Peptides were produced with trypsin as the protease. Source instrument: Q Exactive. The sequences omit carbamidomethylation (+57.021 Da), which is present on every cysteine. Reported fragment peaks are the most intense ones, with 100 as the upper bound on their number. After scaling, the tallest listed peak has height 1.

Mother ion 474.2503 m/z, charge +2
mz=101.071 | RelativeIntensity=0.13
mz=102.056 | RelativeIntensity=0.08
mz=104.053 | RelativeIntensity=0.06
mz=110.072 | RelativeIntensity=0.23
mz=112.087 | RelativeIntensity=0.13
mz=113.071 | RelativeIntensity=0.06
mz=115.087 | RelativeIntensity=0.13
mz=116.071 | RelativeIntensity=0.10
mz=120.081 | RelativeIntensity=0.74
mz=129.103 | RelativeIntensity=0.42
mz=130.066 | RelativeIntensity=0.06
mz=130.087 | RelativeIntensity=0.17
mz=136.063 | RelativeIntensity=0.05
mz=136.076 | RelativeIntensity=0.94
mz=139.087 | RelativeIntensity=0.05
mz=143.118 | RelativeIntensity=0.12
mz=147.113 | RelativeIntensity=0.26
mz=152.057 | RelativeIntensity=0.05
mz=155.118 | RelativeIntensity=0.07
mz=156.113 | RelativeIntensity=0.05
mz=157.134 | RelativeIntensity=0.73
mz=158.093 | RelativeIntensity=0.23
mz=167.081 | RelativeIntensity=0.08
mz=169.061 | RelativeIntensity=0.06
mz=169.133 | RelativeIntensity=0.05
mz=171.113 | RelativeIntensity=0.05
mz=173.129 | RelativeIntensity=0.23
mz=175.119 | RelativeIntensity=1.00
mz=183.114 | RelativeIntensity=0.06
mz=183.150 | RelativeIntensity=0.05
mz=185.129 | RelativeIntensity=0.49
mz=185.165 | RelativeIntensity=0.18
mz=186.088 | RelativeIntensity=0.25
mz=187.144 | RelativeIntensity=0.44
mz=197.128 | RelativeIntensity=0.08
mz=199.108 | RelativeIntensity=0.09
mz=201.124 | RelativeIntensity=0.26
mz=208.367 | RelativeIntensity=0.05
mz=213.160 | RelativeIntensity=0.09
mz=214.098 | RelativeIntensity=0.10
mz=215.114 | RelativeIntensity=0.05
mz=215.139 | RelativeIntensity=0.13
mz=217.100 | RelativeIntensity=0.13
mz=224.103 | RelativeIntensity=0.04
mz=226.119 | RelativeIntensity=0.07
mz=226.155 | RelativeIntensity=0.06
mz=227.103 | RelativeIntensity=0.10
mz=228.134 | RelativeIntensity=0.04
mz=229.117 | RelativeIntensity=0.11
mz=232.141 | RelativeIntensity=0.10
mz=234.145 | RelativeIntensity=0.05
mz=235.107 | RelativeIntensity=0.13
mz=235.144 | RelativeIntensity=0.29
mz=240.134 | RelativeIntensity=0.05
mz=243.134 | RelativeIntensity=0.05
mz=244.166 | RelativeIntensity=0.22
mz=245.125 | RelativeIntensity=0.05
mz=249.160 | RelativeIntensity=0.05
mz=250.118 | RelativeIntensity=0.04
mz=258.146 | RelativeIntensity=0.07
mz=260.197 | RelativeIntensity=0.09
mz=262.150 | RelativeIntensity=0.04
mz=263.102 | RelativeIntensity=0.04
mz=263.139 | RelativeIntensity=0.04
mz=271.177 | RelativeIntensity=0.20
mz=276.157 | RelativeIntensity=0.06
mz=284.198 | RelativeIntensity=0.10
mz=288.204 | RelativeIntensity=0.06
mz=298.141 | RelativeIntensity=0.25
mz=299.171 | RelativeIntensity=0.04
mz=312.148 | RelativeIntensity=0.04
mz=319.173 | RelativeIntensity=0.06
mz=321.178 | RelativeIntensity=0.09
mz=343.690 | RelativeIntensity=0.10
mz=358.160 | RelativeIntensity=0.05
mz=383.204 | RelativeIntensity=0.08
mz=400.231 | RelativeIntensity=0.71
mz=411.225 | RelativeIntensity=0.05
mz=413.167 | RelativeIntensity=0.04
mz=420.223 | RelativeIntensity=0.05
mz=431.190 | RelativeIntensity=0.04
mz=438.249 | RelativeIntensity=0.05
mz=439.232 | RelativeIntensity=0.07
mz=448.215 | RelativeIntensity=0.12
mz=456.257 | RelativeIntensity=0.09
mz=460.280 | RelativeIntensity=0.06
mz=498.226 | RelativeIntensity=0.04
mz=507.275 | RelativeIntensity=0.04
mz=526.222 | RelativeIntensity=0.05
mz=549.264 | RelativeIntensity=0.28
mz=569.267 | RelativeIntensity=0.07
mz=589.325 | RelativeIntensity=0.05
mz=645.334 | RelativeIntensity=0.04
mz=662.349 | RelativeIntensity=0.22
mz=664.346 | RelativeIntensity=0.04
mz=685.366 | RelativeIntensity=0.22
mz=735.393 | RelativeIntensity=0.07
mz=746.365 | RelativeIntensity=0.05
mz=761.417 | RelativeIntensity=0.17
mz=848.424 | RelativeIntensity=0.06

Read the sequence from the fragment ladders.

The 2+ precursor ion, m/z 474.2503, has neutral mass 946.486 Da.

y series, read from the C-terminus, beginning at water plus a proton (19.018):
y1 175.119: +156.101 = R
y3 400.231: +225.112 = maybe P + Q; order not shown
y(n) 685.366: +285.135 = maybe E + R, or V + W; order not shown
y(n) 848.424: +163.058 = Y
The whole peptide (MH+) lies 99.07 above the last y ion, matching V

b series (read from the N-terminus; start 1.007, a proton):
b2 263.139: +262.132 = maybe V + Y; order not shown
b(n) 645.334: +382.195 = a gap of unknown composition
What is left from the last b ion to MH+ less water: 284.15 = maybe Q + R; order not shown

Joining the ladders at b 645.334 and y 400.231: 97.06 = P
Joining the ladders at b 645.334 and y 175.119: 128.05 = Q

From these steps alone: VY<285.135>PQR.

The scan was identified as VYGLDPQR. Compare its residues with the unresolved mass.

GLD weighs 285.132, for the gap of 285.135.
Total: 946.487 Da calculated, 946.486 Da from the precursor.

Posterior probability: 0.98
Fragment ions:
* 101.071 = immonium Q
* 112.087 = immonium R-NH3
* 136.076 = immonium Y
* 158.093 = y1-NH3
* 175.119 = y1
* 235.144 = a2
* 245.125 = b2-H2O
* 263.139 = b2
* 383.204 = y3-NH3
* 400.231 = y3
* 498.226 = y4-NH3
* 645.334 = b6
* 685.366 = y6
* 848.424 = y7